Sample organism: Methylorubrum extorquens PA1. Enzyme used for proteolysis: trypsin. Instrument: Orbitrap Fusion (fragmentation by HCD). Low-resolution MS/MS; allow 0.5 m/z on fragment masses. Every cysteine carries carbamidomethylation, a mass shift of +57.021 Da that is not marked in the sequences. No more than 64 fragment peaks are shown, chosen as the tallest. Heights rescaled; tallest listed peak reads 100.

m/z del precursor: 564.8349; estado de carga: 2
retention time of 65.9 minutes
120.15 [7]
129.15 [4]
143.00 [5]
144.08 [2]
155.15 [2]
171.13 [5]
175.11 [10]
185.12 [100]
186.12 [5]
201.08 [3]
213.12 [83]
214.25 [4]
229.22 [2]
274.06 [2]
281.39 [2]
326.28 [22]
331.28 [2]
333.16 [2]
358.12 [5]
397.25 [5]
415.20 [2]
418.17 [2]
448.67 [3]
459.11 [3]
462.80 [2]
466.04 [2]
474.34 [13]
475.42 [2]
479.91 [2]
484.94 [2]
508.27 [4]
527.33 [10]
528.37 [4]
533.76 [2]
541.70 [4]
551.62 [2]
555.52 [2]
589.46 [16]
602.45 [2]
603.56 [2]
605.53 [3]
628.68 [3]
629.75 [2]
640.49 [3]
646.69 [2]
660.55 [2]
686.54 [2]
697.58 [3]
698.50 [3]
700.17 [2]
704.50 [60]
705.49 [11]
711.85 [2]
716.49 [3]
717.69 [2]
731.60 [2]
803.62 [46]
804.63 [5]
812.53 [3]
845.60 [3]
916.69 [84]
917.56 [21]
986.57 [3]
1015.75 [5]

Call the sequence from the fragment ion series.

In neutral form, the 2+ precursor at m/z 564.8349 has a mass of 1127.655 Da.

From the C-terminus, the y series, with water plus one proton (19.018) as its origin:
y1 175.11: +156.09 = R
y? 474.34: +299.23 = a mass that would fit L/I + W
y? 589.46: +115.12 = D
y? 704.50: +115.04 = D
y? 803.62: +99.12 = V
y? 916.69: +113.07 = L/I
y? 1015.75: +99.06 = V
How far from the last y ion to MH+? 112.91 = L/I

b fragments, read from the N-terminus, starting with one proton (1.007):
b2 213.12: +212.11 = a mass that would fit D + P, or L/I + V
b3 326.28: +113.16 = L/I

Reading, N- to C-terminus: LVLVDD[gap 299.23]R (unresolved stretches are given as masses). L = Leu or Ile.

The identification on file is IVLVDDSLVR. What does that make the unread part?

SLV accounts for the 299.23 gap (calc. 299.185).
Total: 1127.655 Da calculated, 1127.655 Da from the precursor.

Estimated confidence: near certain, 99%
Fragment assignments: 175.11 -> y_1, 185.12 -> a_2, 213.12 -> b_2, 326.28 -> b_3, 474.34 -> y_4, 475.42 -> y_4 13C, 589.46 -> y_5, 686.54 -> y_6-H2O, 704.50 -> y_6, 705.49 -> y_6 13C, 803.62 -> y_7, 804.63 -> y_7 13C, 916.69 -> y_8, 917.56 -> y_8 13C, 1015.75 -> y_9